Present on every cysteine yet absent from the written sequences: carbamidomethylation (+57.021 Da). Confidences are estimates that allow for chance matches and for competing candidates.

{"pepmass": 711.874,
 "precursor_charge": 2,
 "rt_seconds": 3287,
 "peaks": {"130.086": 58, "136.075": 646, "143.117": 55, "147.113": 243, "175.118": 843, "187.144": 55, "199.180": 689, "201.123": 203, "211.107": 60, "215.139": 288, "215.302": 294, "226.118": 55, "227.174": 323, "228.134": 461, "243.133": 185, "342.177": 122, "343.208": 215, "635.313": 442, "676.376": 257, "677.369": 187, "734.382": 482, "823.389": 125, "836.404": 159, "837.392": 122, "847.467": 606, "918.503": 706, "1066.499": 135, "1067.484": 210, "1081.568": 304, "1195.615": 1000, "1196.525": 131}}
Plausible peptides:
1. VQNYALVYEPAR - 99%
Calculated monoisotopic mass: 1421.7303 Da; Explained intensity: 61%; Measured neutral mass: 1421.733 Da; Order taken from the database: V1-Q2, Y8-E9, P10-A11
Matched peaks: 175.12 -> y1 | 343.21 -> y3 | 635.31 -> y5 | 734.38 -> y6 | 847.47 -> y7 | 918.50 -> y8 | 1081.57 -> y9 | 1195.62 -> y10 | 228.13 -> b2 | 342.18 -> b3 | 211.11 -> b2-17 | 136.08 -> imm. Y

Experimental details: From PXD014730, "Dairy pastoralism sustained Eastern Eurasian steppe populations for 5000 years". Ancient dental calculus from individuals at archaeological sites in the Eastern Eurasian steppe was analysed by shotgun proteomics to detect dietary milk proteins. The aim was to date the onset of ruminant and horse dairying across about 5000 years. Sample conditions: organism: Homo sapiens (ancient); material: dental calculus; extract: demineralized, SP3 protein extraction. Cleaved with trypsin. MS instrument: Q Exactive.